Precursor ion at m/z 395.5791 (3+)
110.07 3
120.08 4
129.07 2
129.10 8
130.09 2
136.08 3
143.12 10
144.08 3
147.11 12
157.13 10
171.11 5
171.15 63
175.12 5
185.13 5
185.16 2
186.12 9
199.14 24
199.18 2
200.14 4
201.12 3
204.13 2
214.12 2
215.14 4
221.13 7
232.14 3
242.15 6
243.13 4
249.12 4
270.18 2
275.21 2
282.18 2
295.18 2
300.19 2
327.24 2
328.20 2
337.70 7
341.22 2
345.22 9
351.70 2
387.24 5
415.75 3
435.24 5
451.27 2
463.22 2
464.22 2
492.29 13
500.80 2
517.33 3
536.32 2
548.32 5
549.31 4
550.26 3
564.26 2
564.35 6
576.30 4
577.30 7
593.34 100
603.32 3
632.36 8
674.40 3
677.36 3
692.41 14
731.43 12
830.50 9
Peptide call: LAGIVVDELKK
P(correct): 99%
Modifications: none | Elemental formula: C54H97N13O16 | Theoretical neutral mass: 1183.7176 Da | Matched intensity: 21% | Cleavages seen: 9 of 10 | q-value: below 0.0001 | Precursor neutral mass: 1183.715 Da | Residues the ladder does not order: E8-L9
Peak assignments: {"y1-H2O": 129.10, "y1-NH3": 130.09, "y1": 147.11, "a2": 157.13, "b2": 185.13, "b3": 242.15, "y2": 275.21, "y7++": 415.75, "y9-NH3++": 492.29, "y9++": 500.80, "y4": 517.33, "y10++": 536.32, "y5": 632.36, "y6": 731.43, "y7": 830.50}
Likely co-fragmented peptide: VVTFLGR (2+), giving y1 175.12, b2 199.14, y2 232.14, b3 300.19, y3 345.22, y5 593.34, y6 692.41

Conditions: For digestion, trypsin was used. Acquisition details: instrument Orbitrap Exploris 480, fragmentation HCD.